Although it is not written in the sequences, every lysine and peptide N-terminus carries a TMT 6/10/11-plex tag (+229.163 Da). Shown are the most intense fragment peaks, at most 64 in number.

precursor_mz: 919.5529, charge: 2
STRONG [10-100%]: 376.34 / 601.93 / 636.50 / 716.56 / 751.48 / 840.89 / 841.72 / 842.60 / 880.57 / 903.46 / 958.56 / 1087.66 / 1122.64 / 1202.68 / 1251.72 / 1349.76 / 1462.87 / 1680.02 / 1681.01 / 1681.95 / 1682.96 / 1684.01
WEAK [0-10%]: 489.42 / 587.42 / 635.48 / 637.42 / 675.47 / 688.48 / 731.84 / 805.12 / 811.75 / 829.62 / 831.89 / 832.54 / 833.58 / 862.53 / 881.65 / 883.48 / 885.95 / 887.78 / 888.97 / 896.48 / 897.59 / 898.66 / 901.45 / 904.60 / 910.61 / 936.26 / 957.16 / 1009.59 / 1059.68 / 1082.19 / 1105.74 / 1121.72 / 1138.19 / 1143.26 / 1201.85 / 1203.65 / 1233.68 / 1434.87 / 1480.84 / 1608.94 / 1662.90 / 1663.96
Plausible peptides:
* KELEEDFIK (confident)
Formula: C76[13C]12H143N14[15N]3O24; Theoretical neutral mass: 1837.0806 Da; Explained intensity: 58%; Cleavages seen: 8 of 8; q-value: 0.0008; Source protein: Coactosin-like protein (COTL1, Q14019); Residues: 118-126; Order not fixed by the main ion series: none
Fragment ions: 1202.68: b6, 636.50: y3, 1462.87: b8, 376.34: y1, 958.56: b4, 1122.64: y7, 1349.76: b7, 716.56: b2, 1087.66: b5, 601.93: b6^2, 880.57: y5, 1251.72: y8, 751.48: y4, 829.62: b3, 587.42: b1, 1203.65: b6+i, 1009.59: y6, 910.61: precursor-H2O^2, 637.42: y3+i, 1233.68: y8-H2O, 489.42: y2, 881.65: y5+i, 1434.87: a8, 1059.68: a5, 688.48: a2, 862.53: y5-H2O

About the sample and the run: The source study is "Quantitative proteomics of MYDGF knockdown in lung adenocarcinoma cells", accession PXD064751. Origin (species): Homo sapiens. Protease for the digest: trypsin. MS2 spectra: CID, acquired on Orbitrap Fusion Lumos. Fragment m/z values are accurate only to about 0.5.